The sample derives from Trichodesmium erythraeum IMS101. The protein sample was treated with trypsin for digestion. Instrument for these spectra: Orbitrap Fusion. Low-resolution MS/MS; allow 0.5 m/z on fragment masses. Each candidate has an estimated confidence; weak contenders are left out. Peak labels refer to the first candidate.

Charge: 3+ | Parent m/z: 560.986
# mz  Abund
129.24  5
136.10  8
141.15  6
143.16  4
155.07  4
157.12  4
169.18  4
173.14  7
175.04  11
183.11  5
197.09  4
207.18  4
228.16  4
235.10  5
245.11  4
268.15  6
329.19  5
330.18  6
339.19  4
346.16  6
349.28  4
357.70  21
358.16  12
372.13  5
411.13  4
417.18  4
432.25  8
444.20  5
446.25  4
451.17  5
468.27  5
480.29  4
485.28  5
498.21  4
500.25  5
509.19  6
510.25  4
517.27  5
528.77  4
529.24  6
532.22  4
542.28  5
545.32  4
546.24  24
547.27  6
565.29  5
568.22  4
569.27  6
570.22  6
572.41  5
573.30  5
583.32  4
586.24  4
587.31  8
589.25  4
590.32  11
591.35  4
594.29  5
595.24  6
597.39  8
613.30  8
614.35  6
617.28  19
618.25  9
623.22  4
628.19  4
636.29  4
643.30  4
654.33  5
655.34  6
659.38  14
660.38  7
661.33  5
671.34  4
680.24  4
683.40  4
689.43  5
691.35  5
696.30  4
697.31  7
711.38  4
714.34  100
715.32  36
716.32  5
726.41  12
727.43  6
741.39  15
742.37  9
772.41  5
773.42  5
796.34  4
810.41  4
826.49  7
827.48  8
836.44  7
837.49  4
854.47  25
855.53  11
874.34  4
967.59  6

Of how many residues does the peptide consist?
The peptide has 15 residues.

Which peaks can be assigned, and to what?
175.04  y1+ +R
432.25  y3+ +QE
546.24  y4+ +N
617.28  y5+ +A
714.34  y6+ +P
357.70  y6++
827.48  y7+ +I
339.19  b3+ +KLP
587.31  b5+ +FT
741.39  b7+ +PG
854.47  b8+ +L
967.59  b9+ +I
696.30  y6-H2O+
468.27  b4-H2O+
547.27  y4+ M+1
618.25  y5+ M+1
715.32  y6+ M+1
742.37  b7+ M+1
855.53  b8+ M+1

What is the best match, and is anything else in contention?
KLPFTPGLIPANQER - 99%

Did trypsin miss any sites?
The peptide has 1, after K1.

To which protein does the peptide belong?
UPF0754 membrane protein Tery_3973 (Tery_3973, Q10XM6), residues 42 to 56.